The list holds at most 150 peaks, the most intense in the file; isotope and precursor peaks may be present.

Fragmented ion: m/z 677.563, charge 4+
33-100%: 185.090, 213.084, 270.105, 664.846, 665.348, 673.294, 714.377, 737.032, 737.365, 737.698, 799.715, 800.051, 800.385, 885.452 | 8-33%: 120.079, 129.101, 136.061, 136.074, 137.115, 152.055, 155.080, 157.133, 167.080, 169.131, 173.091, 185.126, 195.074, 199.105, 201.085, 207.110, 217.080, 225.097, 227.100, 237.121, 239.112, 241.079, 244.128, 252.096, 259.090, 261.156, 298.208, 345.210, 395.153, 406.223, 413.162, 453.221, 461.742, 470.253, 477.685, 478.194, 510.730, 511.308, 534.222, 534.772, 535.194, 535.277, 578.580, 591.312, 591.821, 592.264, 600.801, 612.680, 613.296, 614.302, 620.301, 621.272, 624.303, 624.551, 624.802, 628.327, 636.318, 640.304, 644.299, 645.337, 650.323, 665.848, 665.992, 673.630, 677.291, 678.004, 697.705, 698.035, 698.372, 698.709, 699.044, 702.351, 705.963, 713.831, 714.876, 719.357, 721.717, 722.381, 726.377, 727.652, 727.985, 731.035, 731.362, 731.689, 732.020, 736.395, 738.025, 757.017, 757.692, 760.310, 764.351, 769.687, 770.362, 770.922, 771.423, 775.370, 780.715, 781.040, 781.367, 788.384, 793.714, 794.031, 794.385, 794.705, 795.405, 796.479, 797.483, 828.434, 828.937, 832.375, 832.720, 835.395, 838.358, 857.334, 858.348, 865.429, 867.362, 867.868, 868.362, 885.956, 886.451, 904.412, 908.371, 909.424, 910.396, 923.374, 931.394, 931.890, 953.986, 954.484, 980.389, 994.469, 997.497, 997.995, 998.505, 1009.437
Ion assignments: y(7) = 909.42; y(10) 2+ +LEQ = 640.30; y(11) 2+ +F = 713.83; y(19) 3+ = 769.69; y(21) 3+ +GM = 832.38; b(2) +DP = 213.08; b(3) +G = 270.11; b(9) 2+ = 477.69; b(10) 2+ +D = 535.19; y(1)-H2O = 129.10; y(6)-H3PO4 = 714.38; y(7)-H3PO4 2+ = 406.22; y(8)-H3PO4 2+ = 470.25; y(8)-NH3 2+ = 510.73; y(9)-H3PO4 2+ = 534.77; y(10)-H3PO4 2+ = 591.31; y(11)-H3PO4 2+ = 664.85; y(13)-H3PO4 2+ = 770.92; y(14)-H3PO4 2+ = 828.43; y(15)-H3PO4 2+ = 885.45; y(16)-H3PO4 2+ = 953.99; y(16)-NH3 2+ = 994.47; y(17)-H3PO4 2+ = 997.50; b(2)-H2O = 195.07; b(3)-H2O = 252.10; a(2) = 185.09; precursor-NH3 4+ = 673.29; imm(F) = 120.08; b(9) 2+ iso1 = 478.19; y(9)-H3PO4 2+ iso1 = 535.28; y(10)-H3PO4 2+ iso1 = 591.82; y(11)-H3PO4 2+ iso1 = 665.35; y(11)-H3PO4 2+ iso2 = 665.85; y(13)-H3PO4 2+ iso1 = 771.42; y(14)-H3PO4 2+ iso1 = 828.94; y(21) 3+ iso1 = 832.72; y(15)-H3PO4 2+ iso1 = 885.96; y(15)-H3PO4 2+ iso2 = 886.45; y(16)-H3PO4 2+ iso1 = 954.48; y(17)-H3PO4 2+ iso1 = 998.00; y(17)-H3PO4 2+ iso2 = 998.51
Best match: DPGMSQSHNDLVFLEQPEGS[+79.9663]RRK 0.99
Bond coverage: 8 of 22
Source protein: C2 domain-containing protein 2 (C2CD2, Q9Y426)
Order not fixed by the main ion series: D1-P2, S5-N9, L11-V12, L14-Q16, P17-K23

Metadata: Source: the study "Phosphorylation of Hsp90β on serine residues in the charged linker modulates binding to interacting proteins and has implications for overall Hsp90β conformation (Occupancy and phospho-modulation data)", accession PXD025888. The sample was taken from Homo sapiens. The mass spectrometer used for acquisition was Orbitrap Fusion.